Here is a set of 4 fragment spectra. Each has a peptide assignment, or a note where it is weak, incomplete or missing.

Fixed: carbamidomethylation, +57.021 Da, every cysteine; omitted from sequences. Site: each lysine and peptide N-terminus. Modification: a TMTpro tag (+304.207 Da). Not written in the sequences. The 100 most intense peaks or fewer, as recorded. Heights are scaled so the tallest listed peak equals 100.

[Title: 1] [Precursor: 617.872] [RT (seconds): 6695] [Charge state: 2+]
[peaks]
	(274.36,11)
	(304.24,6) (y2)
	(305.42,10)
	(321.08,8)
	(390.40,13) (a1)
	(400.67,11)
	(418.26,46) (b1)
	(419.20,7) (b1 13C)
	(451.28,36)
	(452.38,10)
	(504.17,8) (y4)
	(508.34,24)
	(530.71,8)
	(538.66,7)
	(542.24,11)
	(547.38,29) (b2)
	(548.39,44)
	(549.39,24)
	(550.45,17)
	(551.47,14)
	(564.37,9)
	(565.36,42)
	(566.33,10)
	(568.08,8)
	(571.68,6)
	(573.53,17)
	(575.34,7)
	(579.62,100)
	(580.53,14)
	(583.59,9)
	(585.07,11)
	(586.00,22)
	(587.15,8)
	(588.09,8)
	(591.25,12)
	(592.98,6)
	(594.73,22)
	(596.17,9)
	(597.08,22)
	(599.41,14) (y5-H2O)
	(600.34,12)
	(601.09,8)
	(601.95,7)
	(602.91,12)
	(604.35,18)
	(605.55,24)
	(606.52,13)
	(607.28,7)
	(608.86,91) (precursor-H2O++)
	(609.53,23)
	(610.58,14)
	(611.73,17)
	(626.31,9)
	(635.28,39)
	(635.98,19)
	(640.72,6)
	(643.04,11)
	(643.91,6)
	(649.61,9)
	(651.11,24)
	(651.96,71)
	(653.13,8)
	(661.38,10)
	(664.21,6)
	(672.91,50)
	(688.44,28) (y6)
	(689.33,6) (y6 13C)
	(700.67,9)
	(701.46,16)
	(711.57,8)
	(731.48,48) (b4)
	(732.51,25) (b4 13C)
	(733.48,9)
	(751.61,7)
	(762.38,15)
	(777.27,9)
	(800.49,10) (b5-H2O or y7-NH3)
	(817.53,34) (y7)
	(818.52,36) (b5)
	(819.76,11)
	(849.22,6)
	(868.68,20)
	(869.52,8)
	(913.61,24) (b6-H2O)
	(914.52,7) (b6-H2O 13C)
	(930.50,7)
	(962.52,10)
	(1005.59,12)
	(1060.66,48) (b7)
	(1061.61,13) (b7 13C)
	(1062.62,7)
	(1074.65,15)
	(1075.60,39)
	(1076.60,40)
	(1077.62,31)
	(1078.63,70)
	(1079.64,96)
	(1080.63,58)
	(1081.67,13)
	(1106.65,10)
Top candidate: IEALSIER
Estimated probability: 0.75

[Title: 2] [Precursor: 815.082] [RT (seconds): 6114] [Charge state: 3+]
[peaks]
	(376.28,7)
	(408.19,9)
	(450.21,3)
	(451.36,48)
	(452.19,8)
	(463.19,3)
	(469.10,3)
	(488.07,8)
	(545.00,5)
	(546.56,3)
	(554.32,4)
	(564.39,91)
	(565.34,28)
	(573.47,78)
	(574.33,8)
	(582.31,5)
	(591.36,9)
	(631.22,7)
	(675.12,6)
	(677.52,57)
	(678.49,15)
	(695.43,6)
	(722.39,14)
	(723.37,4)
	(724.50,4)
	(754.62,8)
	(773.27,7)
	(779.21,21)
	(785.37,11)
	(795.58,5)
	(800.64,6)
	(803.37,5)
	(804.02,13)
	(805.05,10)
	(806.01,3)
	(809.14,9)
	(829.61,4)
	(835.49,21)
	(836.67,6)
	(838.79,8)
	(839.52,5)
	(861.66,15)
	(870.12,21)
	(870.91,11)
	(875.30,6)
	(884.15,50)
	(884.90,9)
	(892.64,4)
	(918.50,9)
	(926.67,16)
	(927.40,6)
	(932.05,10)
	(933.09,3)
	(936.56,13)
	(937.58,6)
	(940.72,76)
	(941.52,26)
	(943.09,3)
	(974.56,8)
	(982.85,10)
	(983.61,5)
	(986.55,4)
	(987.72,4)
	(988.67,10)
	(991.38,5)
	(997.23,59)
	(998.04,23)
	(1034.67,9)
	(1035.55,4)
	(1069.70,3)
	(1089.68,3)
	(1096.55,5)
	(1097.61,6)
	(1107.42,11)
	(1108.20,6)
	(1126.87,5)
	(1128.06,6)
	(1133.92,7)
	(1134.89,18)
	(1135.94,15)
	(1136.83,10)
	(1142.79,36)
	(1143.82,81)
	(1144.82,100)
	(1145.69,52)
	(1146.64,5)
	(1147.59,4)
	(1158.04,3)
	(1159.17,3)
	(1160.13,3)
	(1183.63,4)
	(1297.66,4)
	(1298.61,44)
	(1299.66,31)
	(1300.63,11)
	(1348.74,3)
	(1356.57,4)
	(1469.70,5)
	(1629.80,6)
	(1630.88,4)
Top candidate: unidentified

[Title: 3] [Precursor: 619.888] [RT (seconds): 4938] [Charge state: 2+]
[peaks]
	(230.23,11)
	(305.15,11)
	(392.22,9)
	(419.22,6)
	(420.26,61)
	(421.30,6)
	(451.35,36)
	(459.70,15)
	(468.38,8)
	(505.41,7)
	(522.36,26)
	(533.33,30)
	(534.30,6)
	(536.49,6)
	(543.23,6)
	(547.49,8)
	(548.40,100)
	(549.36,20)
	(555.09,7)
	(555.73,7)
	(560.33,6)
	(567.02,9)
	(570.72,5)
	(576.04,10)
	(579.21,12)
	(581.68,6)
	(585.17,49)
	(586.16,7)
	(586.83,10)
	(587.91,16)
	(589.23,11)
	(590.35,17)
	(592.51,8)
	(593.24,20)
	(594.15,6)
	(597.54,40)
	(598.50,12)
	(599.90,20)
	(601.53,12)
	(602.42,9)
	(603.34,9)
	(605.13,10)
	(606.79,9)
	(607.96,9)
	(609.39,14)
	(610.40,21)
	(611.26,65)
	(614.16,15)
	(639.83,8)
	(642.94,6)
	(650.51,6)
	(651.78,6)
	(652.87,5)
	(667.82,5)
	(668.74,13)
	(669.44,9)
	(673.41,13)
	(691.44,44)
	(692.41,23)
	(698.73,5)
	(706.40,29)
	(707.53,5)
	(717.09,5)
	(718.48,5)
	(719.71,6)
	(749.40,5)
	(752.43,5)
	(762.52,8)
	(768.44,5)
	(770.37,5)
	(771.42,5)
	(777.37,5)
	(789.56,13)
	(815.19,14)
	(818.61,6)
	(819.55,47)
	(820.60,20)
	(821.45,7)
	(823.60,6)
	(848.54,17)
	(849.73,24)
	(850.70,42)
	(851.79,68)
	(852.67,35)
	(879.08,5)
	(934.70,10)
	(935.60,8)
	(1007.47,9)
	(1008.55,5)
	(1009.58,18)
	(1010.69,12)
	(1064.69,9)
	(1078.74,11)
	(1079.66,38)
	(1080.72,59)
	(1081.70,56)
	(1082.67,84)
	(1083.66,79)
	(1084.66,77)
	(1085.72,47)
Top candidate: not identified

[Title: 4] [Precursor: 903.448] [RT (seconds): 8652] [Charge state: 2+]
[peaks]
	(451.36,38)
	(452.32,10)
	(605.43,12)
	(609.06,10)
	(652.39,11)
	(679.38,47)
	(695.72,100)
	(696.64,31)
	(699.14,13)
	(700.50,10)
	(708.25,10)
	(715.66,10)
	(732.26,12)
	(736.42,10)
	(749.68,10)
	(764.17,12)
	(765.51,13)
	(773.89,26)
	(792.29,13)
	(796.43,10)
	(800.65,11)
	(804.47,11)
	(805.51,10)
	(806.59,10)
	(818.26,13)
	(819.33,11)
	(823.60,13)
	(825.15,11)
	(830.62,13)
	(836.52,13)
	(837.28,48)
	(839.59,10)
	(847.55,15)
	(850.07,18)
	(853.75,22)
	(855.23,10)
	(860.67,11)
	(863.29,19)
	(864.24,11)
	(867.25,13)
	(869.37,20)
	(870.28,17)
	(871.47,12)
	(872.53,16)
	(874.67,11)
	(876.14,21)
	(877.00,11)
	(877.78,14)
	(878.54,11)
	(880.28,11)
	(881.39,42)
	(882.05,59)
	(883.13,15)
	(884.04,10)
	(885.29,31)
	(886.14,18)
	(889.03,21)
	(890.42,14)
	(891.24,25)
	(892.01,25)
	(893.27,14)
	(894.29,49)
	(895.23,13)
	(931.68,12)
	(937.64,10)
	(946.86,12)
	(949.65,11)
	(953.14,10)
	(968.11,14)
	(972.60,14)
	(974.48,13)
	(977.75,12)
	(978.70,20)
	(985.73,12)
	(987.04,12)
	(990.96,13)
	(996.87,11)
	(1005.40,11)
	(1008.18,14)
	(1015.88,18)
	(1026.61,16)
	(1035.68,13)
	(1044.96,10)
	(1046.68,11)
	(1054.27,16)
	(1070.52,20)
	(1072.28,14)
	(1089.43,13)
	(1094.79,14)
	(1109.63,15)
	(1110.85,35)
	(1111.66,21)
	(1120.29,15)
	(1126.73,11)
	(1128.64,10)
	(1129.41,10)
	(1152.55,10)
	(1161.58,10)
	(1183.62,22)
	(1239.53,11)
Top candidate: unknown

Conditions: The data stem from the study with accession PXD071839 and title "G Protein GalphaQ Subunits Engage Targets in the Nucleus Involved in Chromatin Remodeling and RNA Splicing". Organism of origin: Homo sapiens. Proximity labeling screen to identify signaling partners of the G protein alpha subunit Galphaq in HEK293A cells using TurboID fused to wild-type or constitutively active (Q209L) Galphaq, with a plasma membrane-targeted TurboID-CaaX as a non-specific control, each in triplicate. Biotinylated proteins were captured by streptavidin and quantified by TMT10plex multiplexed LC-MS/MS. The sample: strain: HEK293A; material: cells; extract: streptavidin pulldown of biotinylated proteins; multiplexed conditions: Galphaq(Q209L)-TurboID, Galphaq(wild type)-TurboID, TurboID-CaaX control. The protein sample was treated with trypsin for digestion. Measured on Orbitrap Fusion (CID). Expect fragment mass errors of up to 0.5 m/z.